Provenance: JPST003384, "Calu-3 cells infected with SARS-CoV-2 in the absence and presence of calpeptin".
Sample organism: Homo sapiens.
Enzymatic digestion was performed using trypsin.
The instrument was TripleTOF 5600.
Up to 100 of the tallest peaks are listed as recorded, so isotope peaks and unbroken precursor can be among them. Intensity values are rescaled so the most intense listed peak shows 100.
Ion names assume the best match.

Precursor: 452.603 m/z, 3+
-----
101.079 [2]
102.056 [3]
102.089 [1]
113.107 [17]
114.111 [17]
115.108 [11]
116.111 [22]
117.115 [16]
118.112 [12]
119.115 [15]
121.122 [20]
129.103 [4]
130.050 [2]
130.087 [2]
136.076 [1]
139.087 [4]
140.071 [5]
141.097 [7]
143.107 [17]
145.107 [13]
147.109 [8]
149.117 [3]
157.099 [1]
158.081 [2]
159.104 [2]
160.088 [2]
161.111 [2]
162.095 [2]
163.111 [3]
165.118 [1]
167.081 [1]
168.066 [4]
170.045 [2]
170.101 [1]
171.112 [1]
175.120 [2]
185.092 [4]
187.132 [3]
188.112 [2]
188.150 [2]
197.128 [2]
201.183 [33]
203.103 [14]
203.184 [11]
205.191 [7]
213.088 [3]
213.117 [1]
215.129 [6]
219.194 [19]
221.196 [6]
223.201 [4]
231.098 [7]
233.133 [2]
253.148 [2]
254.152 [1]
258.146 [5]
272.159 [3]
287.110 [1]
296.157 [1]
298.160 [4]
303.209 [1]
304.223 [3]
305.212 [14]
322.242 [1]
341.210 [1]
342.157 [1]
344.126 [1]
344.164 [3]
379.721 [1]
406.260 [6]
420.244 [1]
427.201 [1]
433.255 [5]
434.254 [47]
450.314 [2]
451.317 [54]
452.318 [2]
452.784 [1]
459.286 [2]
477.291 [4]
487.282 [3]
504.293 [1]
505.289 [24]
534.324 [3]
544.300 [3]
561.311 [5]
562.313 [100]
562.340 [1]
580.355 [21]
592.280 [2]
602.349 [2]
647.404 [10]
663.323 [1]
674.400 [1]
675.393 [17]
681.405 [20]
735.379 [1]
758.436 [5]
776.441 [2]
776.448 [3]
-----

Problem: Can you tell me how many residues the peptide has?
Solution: The peptide is 7 residues long.

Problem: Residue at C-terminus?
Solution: Lysine (K)

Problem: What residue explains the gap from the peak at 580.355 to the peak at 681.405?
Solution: The interval measures 101.050 and matches threonine (T), residue mass 101.048.

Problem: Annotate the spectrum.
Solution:
ion	m/z
y2 +EK[iTRAQ8plex]	580.36
y3 +T	681.41
y3++	341.21
b1 +[iTRAQ8plex]-E	434.25
b2 +A	505.29
b3 +G	562.31
b4 +I	675.39
b5 +T	776.45
y2-H2O	562.34
b2-H2O	487.28
b3-H2O	544.30
b5-H2O	758.44
a1	406.26
a2	477.29
a3	534.32
a4	647.40
GI internal	171.11
TE-CO internal	203.10
TE internal	231.10
GIT internal	272.16
imm. E	102.06
whole tag	305.21
tag reporter	113.11
tag reporter	114.11
tag reporter	115.11
tag reporter	116.11
tag reporter	117.12
tag reporter	118.11
tag reporter	119.12
tag reporter	121.12

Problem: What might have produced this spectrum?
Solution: [iTRAQ8plex]-EAGITEK[iTRAQ8plex] (98%)

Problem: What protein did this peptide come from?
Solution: Triosephosphate isomerase (TPI1, P60174), residues 136 to 142.

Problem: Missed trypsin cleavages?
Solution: No.